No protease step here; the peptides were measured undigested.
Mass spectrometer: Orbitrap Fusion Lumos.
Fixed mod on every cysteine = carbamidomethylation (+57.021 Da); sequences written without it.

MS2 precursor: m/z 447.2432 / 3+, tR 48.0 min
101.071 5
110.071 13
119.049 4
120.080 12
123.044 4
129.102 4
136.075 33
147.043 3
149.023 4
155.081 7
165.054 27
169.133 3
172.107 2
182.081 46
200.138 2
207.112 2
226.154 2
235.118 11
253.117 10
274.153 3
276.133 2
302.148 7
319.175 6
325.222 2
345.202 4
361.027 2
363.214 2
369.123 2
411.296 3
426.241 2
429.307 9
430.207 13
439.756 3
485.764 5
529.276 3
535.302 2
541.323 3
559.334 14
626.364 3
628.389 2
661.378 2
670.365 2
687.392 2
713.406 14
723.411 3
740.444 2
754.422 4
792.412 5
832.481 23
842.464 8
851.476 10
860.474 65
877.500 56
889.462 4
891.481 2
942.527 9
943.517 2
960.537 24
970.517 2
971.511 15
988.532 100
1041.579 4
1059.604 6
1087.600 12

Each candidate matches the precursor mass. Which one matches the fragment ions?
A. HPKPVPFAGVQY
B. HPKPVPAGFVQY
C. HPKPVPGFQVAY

C

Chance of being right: 99%
Peak identities:
101.071	immonium Q
110.071	immonium H
120.080	immonium F
136.075	immonium Y
155.081	internal-PG
182.081	y1
226.154	internal-PK
235.118	b2
253.117	y2
276.133	internal-FQ
302.148	internal-PGF
325.222	internal-KPV
345.202	b3-H2O
363.214	b3
430.207	internal-PGFQ
485.764	b9-H2O++
529.276	internal-PGFQV
535.302	b10-H2O++
541.323	b5-H2O
559.334	b5
713.406	b7
832.481	a8
842.464	b8-H2O
860.474	b8
960.537	a9
970.517	b9-H2O
971.511	b9-NH3
988.532	b9
1059.604	a10
1087.600	b10